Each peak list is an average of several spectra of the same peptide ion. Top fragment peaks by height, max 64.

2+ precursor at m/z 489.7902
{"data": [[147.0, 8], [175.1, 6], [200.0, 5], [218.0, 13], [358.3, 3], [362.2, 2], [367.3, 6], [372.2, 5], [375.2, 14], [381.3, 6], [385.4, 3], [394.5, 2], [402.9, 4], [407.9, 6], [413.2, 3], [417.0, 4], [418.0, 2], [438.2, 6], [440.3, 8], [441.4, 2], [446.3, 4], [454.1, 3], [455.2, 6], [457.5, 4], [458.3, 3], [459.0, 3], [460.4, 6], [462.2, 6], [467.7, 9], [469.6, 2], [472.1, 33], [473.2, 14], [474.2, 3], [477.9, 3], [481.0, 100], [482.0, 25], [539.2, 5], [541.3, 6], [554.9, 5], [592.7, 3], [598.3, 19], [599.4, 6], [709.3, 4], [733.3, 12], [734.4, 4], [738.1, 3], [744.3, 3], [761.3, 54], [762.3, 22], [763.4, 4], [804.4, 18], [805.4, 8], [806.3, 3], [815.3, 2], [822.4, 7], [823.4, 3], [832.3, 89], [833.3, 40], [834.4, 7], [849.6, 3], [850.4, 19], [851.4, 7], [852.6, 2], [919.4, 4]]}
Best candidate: RLGLTGYAK (99%)
Formula: C44H75N13O12; Share of listed intensity explained: 61%; Source protein: Acylphosphatase (yccX, P0AB65); Location: 29-37; Species: Escherichia coli
Fragment matches: y1 = 147.0, y2 = 218.0, y4 = 438.2, b4 = 440.3, b4 13C = 441.4, prec-H2O^2+ = 481.0, y5 = 539.2, b5 = 541.3, b6 = 598.3, b6 13C = 599.4, y7 = 709.3, a7 = 733.3, b7-NH3 = 744.3, b7 = 761.3, b7 13C = 762.3, y8-H2O or a8 = 804.4, b8-NH3 = 815.3, y8 = 822.4, y8 13C = 823.4, b8 = 832.3, b8 13C = 833.3

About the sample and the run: Taxon: Escherichia coli. Dissociation method: CID. The fragment scans are low resolution (about ±0.5 m/z).